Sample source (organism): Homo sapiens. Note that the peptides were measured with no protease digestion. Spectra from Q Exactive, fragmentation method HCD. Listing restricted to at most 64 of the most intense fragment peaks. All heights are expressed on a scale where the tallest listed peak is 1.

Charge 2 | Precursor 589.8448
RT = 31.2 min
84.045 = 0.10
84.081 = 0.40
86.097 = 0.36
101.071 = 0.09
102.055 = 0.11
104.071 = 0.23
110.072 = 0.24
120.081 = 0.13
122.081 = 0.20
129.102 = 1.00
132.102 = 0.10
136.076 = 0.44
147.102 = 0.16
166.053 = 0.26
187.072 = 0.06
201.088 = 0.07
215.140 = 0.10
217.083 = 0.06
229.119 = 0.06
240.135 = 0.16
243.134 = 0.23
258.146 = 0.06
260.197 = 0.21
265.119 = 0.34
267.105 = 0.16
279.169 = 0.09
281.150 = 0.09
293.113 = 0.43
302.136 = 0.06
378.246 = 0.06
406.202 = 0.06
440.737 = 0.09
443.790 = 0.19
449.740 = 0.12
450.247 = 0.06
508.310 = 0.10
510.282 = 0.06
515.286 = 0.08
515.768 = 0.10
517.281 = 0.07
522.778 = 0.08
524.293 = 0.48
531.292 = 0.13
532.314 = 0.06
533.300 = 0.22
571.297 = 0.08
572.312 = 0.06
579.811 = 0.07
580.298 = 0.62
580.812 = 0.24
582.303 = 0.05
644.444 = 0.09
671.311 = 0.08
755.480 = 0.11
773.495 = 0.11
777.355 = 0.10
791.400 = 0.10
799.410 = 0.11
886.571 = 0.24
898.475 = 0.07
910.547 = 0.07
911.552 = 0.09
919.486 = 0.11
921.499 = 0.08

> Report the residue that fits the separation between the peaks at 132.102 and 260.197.
The gap amounts to 128.095; the matching residue is lysine (K) at residue mass 128.095.

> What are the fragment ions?
132.102 (y1 +L), 260.197 (y2 +K), 644.444 (y5 +KQK), 773.495 (y6 +E), 886.571 (y7 +L), 443.790 (y7++), 508.310 (y8++ +E), 293.113 (b2 +YE), 406.202 (b3 +L), 791.400 (b6 +EKQ), 919.486 (b7 +K), 524.293 (b8++ +K), 755.480 (y6-H2O), 378.246 (y6-H2O++), 515.286 (b8-H2O++), 265.119 (a2), 84.045 (Imm-E-H2O), 84.081 (Imm-K-NH3), 86.097 (Imm-L/I), 101.071 (Imm-Q), 102.055 (Imm-E), 136.076 (Imm-Y)

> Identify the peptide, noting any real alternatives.
YELEKQKKL
ID confidence: 99%
Alternative assignments: none found

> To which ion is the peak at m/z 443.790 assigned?
That's y7++ at m/z 443.790, in other words the last 7 residues (LEKQKKL), charge 2+.

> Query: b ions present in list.
b2, b3, b6, b7 and b8.

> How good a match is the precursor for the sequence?
A theoretical m/z of 589.8426 puts the error at +3.7 ppm.

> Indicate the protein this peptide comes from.
Nuclear factor erythroid 2-related factor 2 (NFE2L2, Q16236), residues 46 to 54.